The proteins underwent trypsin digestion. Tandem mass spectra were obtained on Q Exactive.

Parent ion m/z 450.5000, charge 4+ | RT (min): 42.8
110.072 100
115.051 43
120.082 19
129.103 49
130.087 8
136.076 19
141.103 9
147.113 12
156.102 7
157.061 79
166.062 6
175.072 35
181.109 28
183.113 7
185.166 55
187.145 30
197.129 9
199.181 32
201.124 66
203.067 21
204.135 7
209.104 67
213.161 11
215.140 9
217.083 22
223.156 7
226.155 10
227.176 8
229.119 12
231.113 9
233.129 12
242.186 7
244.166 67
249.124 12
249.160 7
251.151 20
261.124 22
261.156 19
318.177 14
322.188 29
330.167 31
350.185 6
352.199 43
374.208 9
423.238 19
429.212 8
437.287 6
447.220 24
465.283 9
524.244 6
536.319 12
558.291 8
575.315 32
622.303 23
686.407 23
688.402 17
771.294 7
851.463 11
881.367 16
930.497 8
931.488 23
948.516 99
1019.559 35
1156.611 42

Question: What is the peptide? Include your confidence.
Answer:
- SDIITLHAPYIKENGK (0.99)

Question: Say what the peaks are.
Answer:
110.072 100 imm. H
115.051 43 ?
120.082 19 ?
129.103 49 y1-H2O
130.087 8 y1-NH3
136.076 19 imm. Y
141.103 9 ?
147.113 12 y1
156.102 7 ?
157.061 79 ?
166.062 6 ?
175.072 35 a2
181.109 28 ?
183.113 7 ?
185.166 55 ?
187.145 30 ?
197.129 9 ?
199.181 32 ?
201.124 66 ?
203.067 21 b2
204.135 7 y2
209.104 67 ?
213.161 11 ?
215.140 9 ?
217.083 22 ?
223.156 7 ?
226.155 10 ?
227.176 8 ?
229.119 12 ?
231.113 9 ?
233.129 12 ?
242.186 7 ?
244.166 67 ?
249.124 12 ?
249.160 7 ?
251.151 20 ?
261.124 22 ?
261.156 19 ?
318.177 14 y3
322.188 29 int(LHA)
330.167 31 ?
350.185 6 ?
352.199 43 int(TLH)
374.208 9 int(PYI)
423.238 19 int(TLHA)
429.212 8 y4-H2O
437.287 6 ?
447.220 24 y4
465.283 9 int(ITLH)
524.244 6 ?
536.319 12 ?
558.291 8 y5-NH3
575.315 32 y5
622.303 23 ?
686.407 23 ?
688.402 17 y6
771.294 7 ?
851.463 11 b8
881.367 16 ?
930.497 8 b9-H2O
931.488 23 y8-NH3
948.516 99 b9
1019.559 35 y9
1156.611 42 y10

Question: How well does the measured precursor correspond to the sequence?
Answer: That is an error of +4.7 ppm, since the calculated m/z is 450.4979.

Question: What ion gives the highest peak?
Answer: The ion imm. H accounts for m/z 110.072: the immonium ion of histidine.

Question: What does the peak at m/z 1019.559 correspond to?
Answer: The identity of the m/z 1019.559 peak is y9: the last 9 residues (APYIKENGK), charge 1+.

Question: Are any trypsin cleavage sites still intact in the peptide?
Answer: 1, after K12.